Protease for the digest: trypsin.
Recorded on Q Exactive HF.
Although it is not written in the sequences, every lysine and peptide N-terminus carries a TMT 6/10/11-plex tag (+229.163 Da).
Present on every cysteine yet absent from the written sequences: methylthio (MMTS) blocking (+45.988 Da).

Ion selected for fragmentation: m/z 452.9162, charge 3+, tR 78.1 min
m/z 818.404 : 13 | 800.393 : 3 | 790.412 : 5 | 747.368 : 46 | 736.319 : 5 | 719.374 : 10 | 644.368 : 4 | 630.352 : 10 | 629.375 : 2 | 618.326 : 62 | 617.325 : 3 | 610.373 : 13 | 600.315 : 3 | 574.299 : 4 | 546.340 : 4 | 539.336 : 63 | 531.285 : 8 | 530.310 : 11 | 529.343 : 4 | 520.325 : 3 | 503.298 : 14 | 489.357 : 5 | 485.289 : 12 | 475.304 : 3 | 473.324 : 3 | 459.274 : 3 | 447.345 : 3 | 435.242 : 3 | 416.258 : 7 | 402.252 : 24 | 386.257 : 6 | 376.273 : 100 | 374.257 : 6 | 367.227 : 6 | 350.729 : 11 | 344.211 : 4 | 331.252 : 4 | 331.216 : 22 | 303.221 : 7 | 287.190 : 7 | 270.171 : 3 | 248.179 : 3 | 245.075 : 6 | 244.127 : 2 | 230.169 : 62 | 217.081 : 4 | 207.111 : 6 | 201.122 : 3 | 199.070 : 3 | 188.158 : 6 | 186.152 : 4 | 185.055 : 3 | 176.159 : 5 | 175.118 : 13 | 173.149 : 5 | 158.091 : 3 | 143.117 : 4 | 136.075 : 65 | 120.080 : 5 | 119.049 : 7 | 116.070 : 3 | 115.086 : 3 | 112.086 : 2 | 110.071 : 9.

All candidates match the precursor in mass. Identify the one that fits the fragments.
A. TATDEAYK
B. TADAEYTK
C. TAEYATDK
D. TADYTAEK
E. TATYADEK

Answer: A, TATDEAYK.

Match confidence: confident
Peak labels:
mz,ion
136.075,immonium Y
199.070,TD-H2O internal
217.081,TD internal
230.169,whole tag
245.075,DE internal
270.171,y2++
303.221,a1
331.216,b1
374.257,a2
376.273,y1
402.252,b2
475.304,a3
485.289,b3-H2O
503.298,b3
539.336,y2
600.315,b4-H2O
610.373,y3
618.326,b4
719.374,a5
747.368,b5
790.412,a6
800.393,b6-H2O
818.404,b6